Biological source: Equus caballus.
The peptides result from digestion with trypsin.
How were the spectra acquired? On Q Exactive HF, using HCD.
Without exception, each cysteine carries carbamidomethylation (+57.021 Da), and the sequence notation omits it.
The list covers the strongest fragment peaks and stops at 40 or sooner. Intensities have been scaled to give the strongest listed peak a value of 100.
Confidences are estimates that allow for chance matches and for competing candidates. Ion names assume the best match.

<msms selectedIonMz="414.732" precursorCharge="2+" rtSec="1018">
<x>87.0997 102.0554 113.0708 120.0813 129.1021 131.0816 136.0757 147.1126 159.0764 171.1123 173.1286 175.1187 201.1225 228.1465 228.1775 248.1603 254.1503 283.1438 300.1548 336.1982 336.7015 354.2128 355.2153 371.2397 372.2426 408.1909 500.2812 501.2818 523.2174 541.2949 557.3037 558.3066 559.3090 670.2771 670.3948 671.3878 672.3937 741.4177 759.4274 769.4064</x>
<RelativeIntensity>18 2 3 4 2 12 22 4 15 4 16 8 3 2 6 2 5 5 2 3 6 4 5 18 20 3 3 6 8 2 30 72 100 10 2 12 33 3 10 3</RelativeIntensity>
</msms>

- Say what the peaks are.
  y1+ at 175.1187; y3+ at 371.2397; y4+ at 500.2812; y5+ at 557.3037; b2+ at 159.0764; y3-NH3+ at 354.2128; b3-H2O+ at 254.1503; a2+ at 131.0816; immonium E at 102.0554

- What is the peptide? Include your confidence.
  1. ASIGEPVR (confidence 0.99)